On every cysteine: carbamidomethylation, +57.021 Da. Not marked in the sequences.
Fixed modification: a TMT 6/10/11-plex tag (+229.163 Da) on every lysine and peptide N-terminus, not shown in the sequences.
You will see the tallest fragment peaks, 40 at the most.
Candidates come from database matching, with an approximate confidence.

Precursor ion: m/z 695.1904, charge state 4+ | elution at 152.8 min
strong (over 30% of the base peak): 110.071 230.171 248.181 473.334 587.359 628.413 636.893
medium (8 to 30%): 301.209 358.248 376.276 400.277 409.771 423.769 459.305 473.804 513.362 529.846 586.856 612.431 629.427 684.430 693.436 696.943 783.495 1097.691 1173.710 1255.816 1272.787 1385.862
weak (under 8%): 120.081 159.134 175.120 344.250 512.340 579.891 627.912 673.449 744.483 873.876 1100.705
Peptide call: KQMVIDVLHPGKATVPK
Confidence: 99%
Alternatives: none
Mods: only the fixed ones | Calculated mass: 2776.7173 Da | Matched intensity: 73% | Protein: Small ribosomal subunit protein eS24 (Rps24, P62849) | Location: 21-37 | Order not shown by the fragments: K1-Q2, V4-I5, G11-K12, T14-V15
Marked peaks: 376.276 (y1 +K) | 473.334 (y2 +P) | 673.449 (y4 +TV) | 744.483 (y5 +A) | 579.891 (y7^2+ +GK) | 1255.816 (y8 +P) | 628.413 (y8^2+) | 696.943 (y9^2+ +H) | 358.248 (b2^2+ +KQ) | 423.769 (b3^2+ +M) | 529.846 (b5^2+ +VI) | 1173.710 (b6 +D) | 587.359 (b6^2+) | 1272.787 (b7 +V) | 636.893 (b7^2+) | 1385.862 (b8 +L) | 693.436 (b8^2+) | 684.430 (b8-H2O^2+) | 512.340 (internal-PGK) | 783.495 (internal-PGKATV) | 110.071 (immonium H) | 230.171 (whole tag)

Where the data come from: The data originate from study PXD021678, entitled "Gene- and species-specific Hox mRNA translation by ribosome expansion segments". Species: Mus musculus. Conditions of this sample: strain: C3H/10T1/2; material: cell lysate; extract: 4xS1m aptamer RNA pulldown, RNase A eluate. Enzyme used for proteolysis: trypsin. For these measurements the instrument was LTQ Orbitrap Elite and fragmentation was done by HCD.